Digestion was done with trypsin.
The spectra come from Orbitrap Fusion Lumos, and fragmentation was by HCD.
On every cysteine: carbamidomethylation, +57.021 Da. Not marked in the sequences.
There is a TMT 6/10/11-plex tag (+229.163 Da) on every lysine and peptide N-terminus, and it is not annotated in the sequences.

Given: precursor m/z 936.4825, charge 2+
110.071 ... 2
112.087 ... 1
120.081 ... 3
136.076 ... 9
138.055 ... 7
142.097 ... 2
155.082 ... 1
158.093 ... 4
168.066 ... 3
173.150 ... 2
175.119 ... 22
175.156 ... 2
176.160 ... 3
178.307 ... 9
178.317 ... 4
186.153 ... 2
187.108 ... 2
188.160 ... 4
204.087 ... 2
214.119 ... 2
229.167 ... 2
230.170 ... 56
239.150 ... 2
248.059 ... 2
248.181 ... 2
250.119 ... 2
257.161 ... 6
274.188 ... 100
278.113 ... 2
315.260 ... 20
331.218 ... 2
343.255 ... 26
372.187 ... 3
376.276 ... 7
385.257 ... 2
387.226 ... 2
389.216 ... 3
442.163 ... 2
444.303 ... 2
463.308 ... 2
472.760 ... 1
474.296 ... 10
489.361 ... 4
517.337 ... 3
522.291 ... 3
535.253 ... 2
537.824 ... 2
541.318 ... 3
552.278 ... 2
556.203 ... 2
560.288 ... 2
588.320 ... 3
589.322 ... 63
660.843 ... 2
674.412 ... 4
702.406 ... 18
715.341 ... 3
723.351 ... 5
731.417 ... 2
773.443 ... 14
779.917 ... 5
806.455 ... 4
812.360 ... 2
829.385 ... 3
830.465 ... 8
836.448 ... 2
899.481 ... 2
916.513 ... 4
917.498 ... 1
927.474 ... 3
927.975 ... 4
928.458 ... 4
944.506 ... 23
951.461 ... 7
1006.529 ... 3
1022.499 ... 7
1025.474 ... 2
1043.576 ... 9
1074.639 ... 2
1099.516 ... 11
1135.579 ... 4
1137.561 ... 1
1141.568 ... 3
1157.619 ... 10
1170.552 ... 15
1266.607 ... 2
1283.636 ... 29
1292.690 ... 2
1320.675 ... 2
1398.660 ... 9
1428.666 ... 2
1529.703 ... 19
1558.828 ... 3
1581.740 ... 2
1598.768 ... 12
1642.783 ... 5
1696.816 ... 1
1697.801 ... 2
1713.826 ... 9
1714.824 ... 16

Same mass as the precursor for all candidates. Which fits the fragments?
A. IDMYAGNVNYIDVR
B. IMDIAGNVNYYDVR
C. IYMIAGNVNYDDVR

Choose B, IMDIAGNVNYYDVR. Matched b and y ions by option: 8 for A, 23 for B and 6 for C.

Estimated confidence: secure, 99%
Assignments: 175.12: y1 +R, 274.19: y2 +V, 389.22: y3 +D, 552.28: y4 +Y, 715.34: y5 +Y, 829.39: y6 +N, 928.46: y7 +V, 1099.52: y9 +GN, 1170.55: y10 +A, 1283.64: y11 +I, 1398.66: y12 +D, 1529.70: y13 +M, 343.26: b1 +I, 474.30: b2 +M, 589.32: b3 +D, 702.41: b4 +I, 773.44: b5 +A, 830.47: b6 +G, 944.51: b7 +N, 1043.58: b8 +V, 1157.62: b9 +N, 1320.68: b10 +Y, 1598.77: b12 +YD, 158.09: y1-NH3, 257.16: y2-NH3, 372.19: y3-NH3, 535.25: y4-NH3, 812.36: y6-NH3, 1025.47: y8-NH3, 1266.61: y11-NH3, 1581.74: b12-NH3, 315.26: a1, 674.41: a4, 916.51: a7, 1292.69: a10, 927.47: precursor-H2O²⁺, 927.98: precursor-NH3²⁺, 214.12: internal NV, 250.12: internal NY-CO, 278.11: internal NY, 442.16: internal YYD, 556.20: internal NYYD, 112.09: immonium R-NH3, 136.08: immonium Y, 230.17: cleaved tag